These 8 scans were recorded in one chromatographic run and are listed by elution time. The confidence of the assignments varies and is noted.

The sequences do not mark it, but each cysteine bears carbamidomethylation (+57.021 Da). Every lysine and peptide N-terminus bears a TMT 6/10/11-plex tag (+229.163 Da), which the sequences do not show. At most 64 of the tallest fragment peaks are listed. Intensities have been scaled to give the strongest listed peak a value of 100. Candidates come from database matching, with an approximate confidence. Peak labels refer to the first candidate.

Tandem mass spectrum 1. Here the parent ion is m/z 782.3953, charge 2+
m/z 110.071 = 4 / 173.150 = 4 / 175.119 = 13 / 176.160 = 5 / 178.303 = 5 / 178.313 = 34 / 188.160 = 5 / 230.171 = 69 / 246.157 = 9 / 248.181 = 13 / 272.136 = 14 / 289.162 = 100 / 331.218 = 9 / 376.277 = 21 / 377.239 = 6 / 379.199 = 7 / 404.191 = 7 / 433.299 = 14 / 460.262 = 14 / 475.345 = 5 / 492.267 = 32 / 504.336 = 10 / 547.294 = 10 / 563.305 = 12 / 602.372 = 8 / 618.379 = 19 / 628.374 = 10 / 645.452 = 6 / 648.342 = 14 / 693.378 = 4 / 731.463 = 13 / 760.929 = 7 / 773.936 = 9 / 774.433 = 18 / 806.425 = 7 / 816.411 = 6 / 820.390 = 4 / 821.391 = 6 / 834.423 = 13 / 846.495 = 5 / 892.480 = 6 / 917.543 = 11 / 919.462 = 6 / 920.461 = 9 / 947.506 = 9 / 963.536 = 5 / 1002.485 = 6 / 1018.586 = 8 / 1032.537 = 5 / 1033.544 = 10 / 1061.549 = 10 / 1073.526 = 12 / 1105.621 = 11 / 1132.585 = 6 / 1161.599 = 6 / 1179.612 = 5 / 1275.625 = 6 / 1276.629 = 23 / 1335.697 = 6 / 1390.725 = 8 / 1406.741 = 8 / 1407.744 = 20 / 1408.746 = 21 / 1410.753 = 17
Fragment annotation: y_1 +R 175.119, y_2 +N 289.162, y_3 +N(+0.98) 404.191, b_1 +F 377.239, b_2 +D 492.267, b_3 +A 563.305, b_5 +PC 820.390, b_6 +V 919.462, b_7 +L 1032.537, b_9 +QN(+0.98) 1275.625, y_2-NH3 272.136, intact tag 230.171
First choice: FDAPCVLQN(+0.98)NR
Probability correct: 99%
Could also be: none found
Modified residues: deamidation on N9 | Calculated monoisotopic mass: 1562.7714 Da | Precursor error: +3.0 ppm | Matched intensity: 34% | Backbone bonds with an ion: 9 of 10

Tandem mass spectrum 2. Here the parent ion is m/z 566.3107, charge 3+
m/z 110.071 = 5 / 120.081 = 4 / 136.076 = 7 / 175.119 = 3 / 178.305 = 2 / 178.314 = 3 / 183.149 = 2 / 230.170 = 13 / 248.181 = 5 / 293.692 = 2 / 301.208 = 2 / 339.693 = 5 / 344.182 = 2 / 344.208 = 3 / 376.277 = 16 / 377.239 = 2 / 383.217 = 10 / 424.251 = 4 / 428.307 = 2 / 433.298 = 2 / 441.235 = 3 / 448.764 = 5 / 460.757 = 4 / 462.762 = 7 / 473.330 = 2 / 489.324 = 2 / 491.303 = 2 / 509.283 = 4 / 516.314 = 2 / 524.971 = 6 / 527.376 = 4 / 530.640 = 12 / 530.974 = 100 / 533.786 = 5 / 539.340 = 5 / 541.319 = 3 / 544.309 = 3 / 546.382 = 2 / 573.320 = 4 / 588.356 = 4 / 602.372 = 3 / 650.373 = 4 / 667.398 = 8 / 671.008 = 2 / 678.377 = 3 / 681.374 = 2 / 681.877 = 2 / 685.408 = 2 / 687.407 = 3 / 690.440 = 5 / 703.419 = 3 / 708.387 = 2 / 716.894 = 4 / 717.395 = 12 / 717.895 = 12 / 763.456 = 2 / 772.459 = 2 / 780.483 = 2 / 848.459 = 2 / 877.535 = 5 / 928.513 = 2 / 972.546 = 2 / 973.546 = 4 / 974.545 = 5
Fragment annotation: y_1 +K 376.277, y_2 +D 491.303, y_3 +P 588.356, y_4 +E 717.395, b_1 +A 301.208, b_4 +STL 602.372, b_5 +T 703.419, b_5-H2O 685.408, prec++ 848.459, immonium F 120.081, intact tag 230.170
First choice: ASTLTFEEPDK with an M+1 precursor
Probability correct: 80%
Could also be: none found

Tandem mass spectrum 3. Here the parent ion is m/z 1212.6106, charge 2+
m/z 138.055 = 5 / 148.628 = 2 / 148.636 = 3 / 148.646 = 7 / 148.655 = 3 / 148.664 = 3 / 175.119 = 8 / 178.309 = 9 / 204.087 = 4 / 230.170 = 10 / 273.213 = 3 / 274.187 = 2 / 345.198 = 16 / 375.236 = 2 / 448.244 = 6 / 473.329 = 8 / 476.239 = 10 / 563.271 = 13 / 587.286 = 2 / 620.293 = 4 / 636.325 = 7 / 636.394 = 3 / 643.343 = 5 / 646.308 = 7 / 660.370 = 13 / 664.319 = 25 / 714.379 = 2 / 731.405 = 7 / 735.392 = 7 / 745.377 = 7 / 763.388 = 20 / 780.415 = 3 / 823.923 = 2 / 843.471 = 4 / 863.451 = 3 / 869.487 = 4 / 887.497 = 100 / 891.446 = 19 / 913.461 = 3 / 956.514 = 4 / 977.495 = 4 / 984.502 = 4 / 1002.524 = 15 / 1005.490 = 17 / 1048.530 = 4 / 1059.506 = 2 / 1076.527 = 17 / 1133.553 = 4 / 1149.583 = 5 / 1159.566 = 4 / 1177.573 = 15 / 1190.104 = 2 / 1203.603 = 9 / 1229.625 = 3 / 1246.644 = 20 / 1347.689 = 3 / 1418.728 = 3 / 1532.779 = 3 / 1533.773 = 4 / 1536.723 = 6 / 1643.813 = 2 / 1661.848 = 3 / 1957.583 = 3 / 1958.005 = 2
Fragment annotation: y_1 +R 175.119, y_2 +V 274.187, y_3 +T 375.236, y_6 +PST 660.370, y_7 +A 731.405, y_9 +GV 887.497, y_10 +N(+0.98) 1002.524, y_11 +F 1149.583, y_12 +P 1246.644, y_13 +T 1347.689, y_14 +A 1418.728, y_15 +N 1532.779, b_1 +D 345.198, b_2 +M 476.239, b_3 +S 563.271, b_4 +T 664.319, b_5 +V 763.388, b_6 +Q 891.446, b_7 +N 1005.490, b_8 +A 1076.527, b_9 +T 1177.573, b_12 +PFN(+0.98) 1536.723, y_6-NH3 643.343, y_7-NH3 714.379, y_9-H2O 869.487, y_12-NH3 1229.625, y_16-NH3 1643.813, b_4-H2O 646.308, b_5-H2O 745.377, b_8-NH3 1059.506, b_9-H2O 1159.566, a_2 448.244, a_4 636.325, a_5 735.392, a_6 863.451, a_7 977.495, a_8 1048.530, prec-NH3++ 1203.603, internal-PFN(+0.98)GVA 587.286, intact tag 230.170, y_15 isotope 1533.773
First choice: DMSTVQNATPFN(+0.98)GVAPSTTVR with an M+1 precursor
Probability correct: 90%
Could also be: none found
Modified residues: deamidation on N12 | Calculated monoisotopic mass: 2422.2001 Da | Matched intensity: 83% | Backbone bonds with an ion: 17 of 20

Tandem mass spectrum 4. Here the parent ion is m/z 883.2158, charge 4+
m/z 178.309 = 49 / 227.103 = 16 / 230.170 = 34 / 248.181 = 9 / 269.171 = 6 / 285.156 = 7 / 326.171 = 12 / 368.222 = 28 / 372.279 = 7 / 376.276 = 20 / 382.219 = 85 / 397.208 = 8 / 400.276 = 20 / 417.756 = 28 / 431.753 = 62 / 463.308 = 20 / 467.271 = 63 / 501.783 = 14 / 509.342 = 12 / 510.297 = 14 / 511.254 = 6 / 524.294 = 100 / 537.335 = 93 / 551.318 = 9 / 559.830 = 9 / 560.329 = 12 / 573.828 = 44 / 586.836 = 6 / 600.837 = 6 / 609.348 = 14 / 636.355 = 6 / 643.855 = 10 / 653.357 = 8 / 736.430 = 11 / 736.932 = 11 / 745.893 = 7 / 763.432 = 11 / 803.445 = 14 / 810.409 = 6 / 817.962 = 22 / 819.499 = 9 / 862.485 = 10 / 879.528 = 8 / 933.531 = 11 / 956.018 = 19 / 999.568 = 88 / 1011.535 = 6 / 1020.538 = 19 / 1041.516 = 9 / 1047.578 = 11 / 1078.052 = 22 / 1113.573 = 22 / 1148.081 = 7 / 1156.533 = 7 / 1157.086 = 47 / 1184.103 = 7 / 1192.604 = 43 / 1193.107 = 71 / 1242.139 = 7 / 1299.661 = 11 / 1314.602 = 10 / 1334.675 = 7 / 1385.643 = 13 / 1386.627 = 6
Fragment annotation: y_1 +K 376.276, y_2 +S 463.308, y_6 803.445, y_8 +PV 999.568, y_10++ +KD 736.430, y_11++ +Y 817.962, y_13++ +FE 956.018, y_14++ +E 1020.538, y_15++ +D 1078.052, y_16++ +A 1113.573, y_17++ +S 1157.086, y_18++ +A 1192.604, y_19++ +V 1242.139, y_21++ +AN 1334.675, b_2 +GI 400.276, b_3 +H 537.335, b_3++ 269.171, b_5 +PE 763.432, b_5++ 382.219, b_6++ +V 431.753, b_7 +A 933.531, b_7++ 467.271, b_8 +N 1047.578, b_8++ 524.294, b_9++ +V 573.828, b_10++ +A 609.348, b_13++ +SAD 745.893, b_14++ +E 810.409, y_14-H2O++ 1011.535, y_17-H2O++ 1148.081, y_18-NH3++ 1184.103, b_10-NH3++ 600.837, b_11-H2O++ 643.855, a_2 372.279, a_3 509.342, internal-PE 227.103, internal-VAN 285.156, internal-PEV 326.171, internal-PEVA 397.208, internal-PEVAN 511.254, internal-YKD 636.355, intact tag 230.170, y_10++ isotope 736.932, y_18++ isotope 1193.107
First choice: GIHPEVANVASADEFEYKDPVD(-18.01)GSVSK
Probability correct: 55%
Could also be: GIHPEVANVASADEFEYKDPVDGS(-18.01)VSK, 30%
Same sequence; the site is what is uncertain.

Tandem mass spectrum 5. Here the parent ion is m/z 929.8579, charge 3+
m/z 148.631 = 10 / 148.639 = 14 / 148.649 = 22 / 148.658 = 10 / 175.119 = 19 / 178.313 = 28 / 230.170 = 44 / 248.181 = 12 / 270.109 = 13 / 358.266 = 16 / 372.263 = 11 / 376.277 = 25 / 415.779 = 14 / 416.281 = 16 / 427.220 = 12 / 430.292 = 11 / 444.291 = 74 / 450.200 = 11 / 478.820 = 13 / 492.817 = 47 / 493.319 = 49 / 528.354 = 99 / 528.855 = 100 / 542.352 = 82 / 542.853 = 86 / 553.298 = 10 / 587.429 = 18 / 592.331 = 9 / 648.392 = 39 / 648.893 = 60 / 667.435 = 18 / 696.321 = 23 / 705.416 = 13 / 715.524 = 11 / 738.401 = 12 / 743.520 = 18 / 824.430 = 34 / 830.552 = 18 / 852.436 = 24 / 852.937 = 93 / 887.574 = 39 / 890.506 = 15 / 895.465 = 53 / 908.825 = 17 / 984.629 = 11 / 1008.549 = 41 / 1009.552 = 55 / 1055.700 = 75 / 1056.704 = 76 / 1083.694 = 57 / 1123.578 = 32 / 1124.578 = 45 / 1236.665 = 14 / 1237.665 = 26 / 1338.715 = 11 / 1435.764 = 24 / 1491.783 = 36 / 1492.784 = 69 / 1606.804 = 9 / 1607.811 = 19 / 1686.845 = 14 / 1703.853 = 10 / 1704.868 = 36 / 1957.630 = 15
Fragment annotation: y_1 +R 175.119, y_7 824.430, y_8 +A 895.465, y_9 +I 1008.549, y_10 +D 1123.578, y_11 +L 1236.665, y_14 +GPT 1491.783, y_15 +N(+0.98) 1606.804, y_16 +P 1703.853, y_16++ 852.436, b_1 +K 587.429, b_3 +GV 743.520, b_3++ 372.263, b_4 +S 830.552, b_4++ 415.779, b_5 +G 887.574, b_5++ 444.291, b_6 +P 984.629, b_6++ 492.817, b_7 +V 1083.694, b_7++ 542.352, b_9++ +PN(+0.98) 648.392, y_16-NH3 1686.845, a_3 715.524, a_7 1055.700, internal-PN(+0.98)G 270.109, internal-PTLD 427.220, intact tag 230.170, b_4++ isotope 416.281, b_6++ isotope 493.319, b_7++ isotope 542.853, b_9++ isotope 648.893, y_16++ isotope 852.937, y_9 isotope 1009.552, a_7 isotope 1056.704, y_10 isotope 1124.578, y_11 isotope 1237.665, y_14 isotope 1492.784, y_15 isotope 1607.811, y_16 isotope 1704.868
First choice: KGVSGPVPN(+0.98)GPTLDIASSLYQAR with an M+1 precursor
Probability correct: 90%
Could also be: none found
Modified residues: deamidation on N9 | Calculated monoisotopic mass: 2785.5380 Da | Matched intensity: 74% | Backbone bonds with an ion: 14 of 22

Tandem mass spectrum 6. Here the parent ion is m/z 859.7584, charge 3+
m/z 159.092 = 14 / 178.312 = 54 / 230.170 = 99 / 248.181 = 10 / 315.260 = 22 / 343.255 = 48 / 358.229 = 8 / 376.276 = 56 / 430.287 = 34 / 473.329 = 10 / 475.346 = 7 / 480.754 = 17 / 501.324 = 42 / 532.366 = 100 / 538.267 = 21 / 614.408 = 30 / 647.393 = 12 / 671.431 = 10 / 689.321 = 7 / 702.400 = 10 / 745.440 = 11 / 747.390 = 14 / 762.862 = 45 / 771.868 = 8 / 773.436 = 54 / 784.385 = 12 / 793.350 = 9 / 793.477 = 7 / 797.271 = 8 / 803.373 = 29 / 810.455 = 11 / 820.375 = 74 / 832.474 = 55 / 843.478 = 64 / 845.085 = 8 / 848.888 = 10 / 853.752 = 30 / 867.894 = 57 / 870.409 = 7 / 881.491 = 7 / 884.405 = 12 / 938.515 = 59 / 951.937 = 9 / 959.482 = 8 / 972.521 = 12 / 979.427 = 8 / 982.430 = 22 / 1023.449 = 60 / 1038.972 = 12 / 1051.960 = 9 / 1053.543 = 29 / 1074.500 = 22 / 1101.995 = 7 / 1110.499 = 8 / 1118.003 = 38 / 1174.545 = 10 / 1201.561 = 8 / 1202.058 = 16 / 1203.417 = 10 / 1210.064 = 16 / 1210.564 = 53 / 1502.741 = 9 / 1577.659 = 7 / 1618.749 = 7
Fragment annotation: y_1 +K 376.276, y_2 +V 475.346, y_3 +G 532.366, y_4 +D 647.393, y_5 +Y 810.455, y_6 +A 881.491, y_7 +G 938.515, y_8 +D 1053.543, y_13++ 803.373, y_14++ +E 867.894, y_17++ +GGD 982.430, y_18++ +I 1038.972, y_20++ +SA 1118.003, b_1 +L 343.255, b_2 +S 430.287, b_3 +A 501.324, b_4 +I 614.408, b_5 +G 671.431, b_7 +GD 843.478, b_8 +E 972.521, a_1 315.260, a_3 473.329, prec-H2O+++ 853.752, immonium W 159.092, intact tag 230.170
First choice: LSAIGGDEGTAWDDGAYDGVK + a sodium ion in place of a proton (+21.982 Da) (site open)
Probability correct: 90%
Could also be: none found

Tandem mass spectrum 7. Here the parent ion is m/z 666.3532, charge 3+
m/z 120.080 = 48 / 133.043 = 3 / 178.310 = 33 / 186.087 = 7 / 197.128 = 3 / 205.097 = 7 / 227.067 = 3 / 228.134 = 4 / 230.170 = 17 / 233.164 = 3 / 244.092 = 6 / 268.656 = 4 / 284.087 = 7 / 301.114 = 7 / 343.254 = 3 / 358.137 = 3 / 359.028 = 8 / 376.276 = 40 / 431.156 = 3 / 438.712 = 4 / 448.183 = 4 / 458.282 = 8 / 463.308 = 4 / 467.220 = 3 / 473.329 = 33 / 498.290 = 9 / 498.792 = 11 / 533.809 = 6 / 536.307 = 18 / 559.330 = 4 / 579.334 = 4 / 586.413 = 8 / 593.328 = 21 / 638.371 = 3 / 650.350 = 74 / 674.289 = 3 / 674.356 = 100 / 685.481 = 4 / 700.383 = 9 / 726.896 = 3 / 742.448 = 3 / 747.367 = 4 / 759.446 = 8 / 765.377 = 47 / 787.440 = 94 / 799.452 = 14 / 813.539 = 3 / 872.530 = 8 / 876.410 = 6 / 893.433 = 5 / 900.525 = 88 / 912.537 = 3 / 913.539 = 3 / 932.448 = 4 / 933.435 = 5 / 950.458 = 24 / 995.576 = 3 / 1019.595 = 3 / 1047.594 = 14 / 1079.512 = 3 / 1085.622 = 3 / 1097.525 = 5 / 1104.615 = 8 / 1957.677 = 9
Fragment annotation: y_1 +K 376.276, y_2 +C 536.307, y_2++ 268.656, y_3 +G 593.328, y_4 +G 650.350, y_5 +N(+0.98) 765.377, y_6 +Q 893.433, y_7 +G 950.458, y_8 +F 1097.525, b_1 +L 343.254, b_2 +D 458.282, b_3 +T 559.330, b_4 +D 674.356, b_5 +I 787.440, b_6 +L 900.525, b_7 +F 1047.594, b_8 +G 1104.615, y_6-NH3 876.410, y_6-NH3++ 438.712, y_7-NH3 933.435, y_7-NH3++ 467.220, a_5 759.446, a_6 872.530, a_7 1019.595, internal-GQ 186.087, internal-FG 205.097, internal-QN(+0.98) 244.092, internal-GQN(+0.98) 301.114, internal-GQN(+0.98)G 358.137, internal-FGQN(+0.98) 448.183, immonium F 120.080, immonium C(cam) 133.043, intact tag 230.170
First choice: LDTDILFGQN(+0.98)GGCK
Probability correct: 99%
Could also be: none found
Modified residues: deamidation on N10 | Calculated monoisotopic mass: 1996.0341 Da | Precursor error: +1.8 ppm | Matched intensity: 76% | Backbone bonds with an ion: 13 of 13

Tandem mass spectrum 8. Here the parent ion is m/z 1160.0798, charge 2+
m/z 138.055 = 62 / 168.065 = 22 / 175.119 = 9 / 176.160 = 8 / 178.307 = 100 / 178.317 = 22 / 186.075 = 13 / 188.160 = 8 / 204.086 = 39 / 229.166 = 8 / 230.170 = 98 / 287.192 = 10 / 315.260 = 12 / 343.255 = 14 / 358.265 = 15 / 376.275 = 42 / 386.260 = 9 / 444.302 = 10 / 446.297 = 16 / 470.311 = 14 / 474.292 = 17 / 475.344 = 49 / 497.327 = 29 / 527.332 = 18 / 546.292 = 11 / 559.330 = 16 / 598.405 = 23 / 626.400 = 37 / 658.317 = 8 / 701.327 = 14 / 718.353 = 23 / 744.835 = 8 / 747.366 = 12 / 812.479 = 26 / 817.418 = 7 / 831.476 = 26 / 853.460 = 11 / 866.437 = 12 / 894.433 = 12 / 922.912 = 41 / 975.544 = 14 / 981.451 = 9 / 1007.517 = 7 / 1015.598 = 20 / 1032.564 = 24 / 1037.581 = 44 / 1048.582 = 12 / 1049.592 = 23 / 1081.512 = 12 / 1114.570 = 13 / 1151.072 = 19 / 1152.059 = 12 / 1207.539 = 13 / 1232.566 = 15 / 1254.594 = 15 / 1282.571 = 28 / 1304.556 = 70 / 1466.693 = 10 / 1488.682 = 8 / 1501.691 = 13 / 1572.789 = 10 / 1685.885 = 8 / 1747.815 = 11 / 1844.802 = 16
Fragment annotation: y_1 +K 376.275, y_2 +V 475.344, y_6 831.476, y_8 +LA 1015.598, y_12 1572.789, b_1 +G 287.192, b_2 +V 386.260, b_3 +C 546.292, b_5 +SN 747.366, b_6 +F 894.433, b_7 +L 1007.517, b_9 +CD(+21.98) 1304.556, b_11 +LA 1488.682, b_15 1844.802, a_2 358.265, a_6 866.437, prec-H2O++ 1151.072, intact tag 230.170
First choice: GVCSNFLCDLAPGSDVK + a sodium ion in place of a proton (+21.982 Da) (site open)
Probability correct: 90%
Could also be: none found

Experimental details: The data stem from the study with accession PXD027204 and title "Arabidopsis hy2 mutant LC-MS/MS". The sample derives from Arabidopsis thaliana. Seedlings lysed in urea/SDS buffer, FASP digestion, TMT6 labelling, offline pre-fractionation on Ultimate 3000, nano-LC-MS/MS on Orbitrap Fusion Lumos with EASY-nLC; Proteome Discoverer 2.1 and Scaffold Q+. Proteolysis was carried out with trypsin. Mass spectrometer Orbitrap Fusion Lumos, fragmentation HCD.